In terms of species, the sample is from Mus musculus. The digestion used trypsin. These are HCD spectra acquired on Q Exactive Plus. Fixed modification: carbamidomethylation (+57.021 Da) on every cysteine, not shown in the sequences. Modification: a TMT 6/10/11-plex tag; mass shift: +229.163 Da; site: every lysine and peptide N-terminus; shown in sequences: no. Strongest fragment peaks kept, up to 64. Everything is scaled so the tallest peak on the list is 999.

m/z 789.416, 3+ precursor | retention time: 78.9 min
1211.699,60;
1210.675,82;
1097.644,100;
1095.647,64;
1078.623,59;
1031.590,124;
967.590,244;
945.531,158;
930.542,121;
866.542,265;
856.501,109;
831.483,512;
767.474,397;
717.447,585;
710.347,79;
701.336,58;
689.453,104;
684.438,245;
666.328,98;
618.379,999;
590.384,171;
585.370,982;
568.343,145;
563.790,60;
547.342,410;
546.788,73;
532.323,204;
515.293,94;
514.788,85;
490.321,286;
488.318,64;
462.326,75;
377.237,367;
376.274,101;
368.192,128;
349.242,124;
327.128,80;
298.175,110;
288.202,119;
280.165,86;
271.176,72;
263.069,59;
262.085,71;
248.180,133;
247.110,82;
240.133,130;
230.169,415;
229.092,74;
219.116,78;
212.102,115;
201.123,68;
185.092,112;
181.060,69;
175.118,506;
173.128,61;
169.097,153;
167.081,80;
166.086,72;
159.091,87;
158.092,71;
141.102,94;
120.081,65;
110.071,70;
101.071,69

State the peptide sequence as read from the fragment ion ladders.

Precursor m/z = 789.416, charge = 3+, neutral mass = 2365.226 Da.

Series: y; read from: C-terminus; start: water plus a proton (19.018):
y1 175.118: +156.100 = R
y2 288.202: +113.084 = L/I
y4 488.318: +200.116 = a gap that could be L/I + S, or T + V
y5 585.370: +97.052 = P
y6 684.438: +99.068 = V
y8 930.542: +246.104 = a gap that could be M(+15.99) + V
y9 1031.590: +101.048 = T
The last y ion falls 1334.64 short of MH+, which corresponds to an open gap

The b ladder begins at 1.007 (a proton) and is read from the N-terminus:
b1 377.237: +376.230 = F with the terminal +229.16
b2 490.321: +113.084 = L/I
b3 547.342: +57.021 = G
b4 618.379: +71.037 = A
b5 717.447: +99.068 = V
b6 831.483: +114.036 = N
b7 945.531: +114.048 = N

Given the precursor mass, the b ion at 945.531 and the y ion at 1031.590 break bonds that are 390.12 apart: an open gap

The steps fix FLGAVNN[gap 390.12]T[gap 246.104]VP[gap 200.116]LR, where a mass stands for residues that they leave open. Mass does not tell L from I, so L stands for either.

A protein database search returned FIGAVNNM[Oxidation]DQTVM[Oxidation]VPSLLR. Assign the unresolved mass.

390.12 = M[Oxidation]DQ (calculated 390.121)
246.104 = VM[Oxidation] (calculated 246.104)
200.116 = SL (calculated 200.116)
The peptide's calculated mass is 2365.234 Da.

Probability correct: 0.99
Ion assignments:
y1: 175.12
y2: 288.20
y4: 488.32
y5: 585.37
y6: 684.44
y8: 930.54
y9: 1031.59
b1: 377.24
b2: 490.32
b3: 547.34
b4: 618.38
b5: 717.45
b6: 831.48
b7: 945.53
y1-NH3: 158.09
y2-NH3: 271.18
y5-NH3: 568.34
y7-CH4SO: 767.47
y8-CH4SO: 866.54
y9-CH4SO: 967.59
y10-CH4SO: 1095.65
y11-CH4SO: 1210.68
a1: 349.24
a2: 462.33
a4: 590.38
a5: 689.45
internal PS-H2O: 167.08
internal TV-CO: 173.13
internal PS: 185.09
internal TV: 201.12
internal VM[Oxidation]-CO: 219.12
internal NN: 229.09
internal VM[Oxidation]: 247.11
internal NM[Oxidation]: 262.09
internal M[Oxidation]D: 263.07
internal PSL-H2O: 280.17
internal PSL: 298.18
immonium Q: 101.07
immonium F: 120.08
cleaved tag: 230.17